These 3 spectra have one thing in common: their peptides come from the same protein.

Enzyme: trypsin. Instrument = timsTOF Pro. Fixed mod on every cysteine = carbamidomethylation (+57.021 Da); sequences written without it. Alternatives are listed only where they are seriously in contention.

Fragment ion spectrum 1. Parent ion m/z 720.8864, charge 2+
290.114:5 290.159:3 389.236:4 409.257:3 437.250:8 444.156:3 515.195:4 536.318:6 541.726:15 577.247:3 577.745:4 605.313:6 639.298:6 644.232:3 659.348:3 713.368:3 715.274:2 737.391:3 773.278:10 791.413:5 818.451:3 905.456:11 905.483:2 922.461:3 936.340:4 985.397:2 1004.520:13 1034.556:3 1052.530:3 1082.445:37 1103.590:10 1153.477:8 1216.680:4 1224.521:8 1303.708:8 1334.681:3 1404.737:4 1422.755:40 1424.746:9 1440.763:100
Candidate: HSLVVNSVSELEK (high, 99%)
Annotation:
mz,ion
389.236,y3+
409.257,a4+
437.250,b4+
536.318,b5+
605.313,y5+
737.391,b7+
791.413,y7+
818.451,b8-H2O+
905.456,y8+
905.483,b9-H2O+
1004.520,y9+
1052.530,b10+
1103.590,y10+
1216.680,y11+
1303.708,y12+
1440.763,parent+

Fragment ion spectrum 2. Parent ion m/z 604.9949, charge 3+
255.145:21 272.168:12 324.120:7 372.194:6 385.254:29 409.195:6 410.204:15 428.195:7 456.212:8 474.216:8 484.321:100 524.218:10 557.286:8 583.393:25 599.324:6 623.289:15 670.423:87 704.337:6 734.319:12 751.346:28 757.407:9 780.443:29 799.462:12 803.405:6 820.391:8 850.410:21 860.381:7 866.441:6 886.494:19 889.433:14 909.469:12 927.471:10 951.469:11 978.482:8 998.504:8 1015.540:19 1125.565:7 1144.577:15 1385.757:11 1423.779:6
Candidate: EQLGLKEESESVVLPR (high, 99%)
Annotation:
mz,ion
255.145,y2-NH3+
272.168,y2+
385.254,y3+
410.204,b4-H2O+
474.216,KEES internal
484.321,y4+
583.393,y5+
670.423,y6+
799.462,y7+
886.494,y8+
909.469,b8-H2O+
927.471,b8+
998.504,y9-NH3+
1015.540,y9+
1144.577,y10+
1385.757,y12+

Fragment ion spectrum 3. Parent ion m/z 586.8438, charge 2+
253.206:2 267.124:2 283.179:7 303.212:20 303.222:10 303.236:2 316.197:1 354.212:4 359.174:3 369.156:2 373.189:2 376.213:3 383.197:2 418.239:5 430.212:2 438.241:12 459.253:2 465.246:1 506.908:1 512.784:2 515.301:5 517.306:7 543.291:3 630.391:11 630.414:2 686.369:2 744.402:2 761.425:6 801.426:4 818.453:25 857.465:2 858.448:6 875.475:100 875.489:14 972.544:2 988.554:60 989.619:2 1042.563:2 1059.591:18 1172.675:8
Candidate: LALGGMLVDKR (high, 99%)
Annotation:
mz,ion
303.212,y2+
359.174,LGGM internal
418.239,y3+
438.241,y8++
515.301,a6+
517.306,y4+
543.291,b6+
630.391,y5+
744.402,y6-NH3+
761.425,y6+
801.426,y7-NH3+
818.453,y7+
857.465,y8-H2O+
858.448,y8-NH3+
875.475,y8+
988.554,y9+
1042.563,y10-NH3+
1059.591,y10+
1172.675,parent+

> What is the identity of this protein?
Sex hormone-binding globulin (LOC113056090, A0A6P6L1E9, Carassius auratus).

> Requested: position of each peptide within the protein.
LALGGMLVDKR (161-171), EQLGLKEESESVVLPR (277-292), HSLVVNSVSELEK (304-316).

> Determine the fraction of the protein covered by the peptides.
The peptides cover 40 of the 389 residues, i.e. 10%.